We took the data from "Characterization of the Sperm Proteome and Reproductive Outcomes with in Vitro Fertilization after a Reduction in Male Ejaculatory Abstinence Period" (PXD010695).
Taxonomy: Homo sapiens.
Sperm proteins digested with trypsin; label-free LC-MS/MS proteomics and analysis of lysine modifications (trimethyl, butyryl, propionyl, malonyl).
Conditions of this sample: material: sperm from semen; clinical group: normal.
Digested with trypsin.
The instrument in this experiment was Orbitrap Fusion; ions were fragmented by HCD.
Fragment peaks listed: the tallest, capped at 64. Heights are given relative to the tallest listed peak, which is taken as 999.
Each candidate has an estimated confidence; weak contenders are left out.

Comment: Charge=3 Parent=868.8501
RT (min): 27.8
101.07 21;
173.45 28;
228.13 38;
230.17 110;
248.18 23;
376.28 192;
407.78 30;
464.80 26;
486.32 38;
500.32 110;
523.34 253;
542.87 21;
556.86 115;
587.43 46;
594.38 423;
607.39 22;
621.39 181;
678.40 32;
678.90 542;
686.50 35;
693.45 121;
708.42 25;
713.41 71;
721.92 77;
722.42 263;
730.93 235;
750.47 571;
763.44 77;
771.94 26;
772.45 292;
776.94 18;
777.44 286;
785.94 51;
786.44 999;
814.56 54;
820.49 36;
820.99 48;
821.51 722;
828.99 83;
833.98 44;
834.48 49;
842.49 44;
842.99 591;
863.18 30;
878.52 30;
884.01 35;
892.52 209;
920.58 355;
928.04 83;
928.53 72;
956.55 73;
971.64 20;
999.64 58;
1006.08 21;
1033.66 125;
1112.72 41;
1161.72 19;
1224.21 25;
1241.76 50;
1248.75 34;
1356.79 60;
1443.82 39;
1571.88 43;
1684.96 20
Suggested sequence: [+229.1629]-K[+229.1629]VQGGALEDSQLVAGVAFK[+229.1629] [very high, 99%]
Modifications: a TMT 6/10/11-plex tag on the N-terminus, a TMT 6/10/11-plex tag on K1 and a TMT 6/10/11-plex tag on K19; Cleavages seen: 17 of 18; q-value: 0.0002; Source protein: T-complex protein 1 subunit eta (CCT7, Q99832); Organism: Homo sapiens; Precursor neutral mass: 2603.528 Da
Fragment ions: 376.28 y1; 523.34 y2; 594.38 y3; 693.45 y4; 750.47 y5; 821.51 y6; 920.58 y7; 1033.66 y8; 1161.72 y9; 1248.75 y10; 587.43 b1; 686.50 b2; 814.56 b3; 407.78 b3^2; 464.80 b5^2; 999.64 b6; 500.32 b6^2; 1112.72 b7; 556.86 b7^2; 1241.76 b8; 621.39 b8^2; 1356.79 b9; 678.90 b9^2; 1443.82 b10; 722.42 b10^2; 1571.88 b11; 786.44 b11^2; 1684.96 b12; 842.99 b12^2; 892.52 b13^2; 928.04 b14^2; 956.55 b15^2; 1006.08 b16^2; 713.41 b10-H2O^2; 777.44 b11-H2O^2; 833.98 b12-H2O^2; 834.48 b12-NH3^2; 884.01 b13-NH3^2; 971.64 a6; 863.18 precursor-NH3^3; 228.13 internal-VQ; 101.07 imm(Q); 230.17 cleaved tag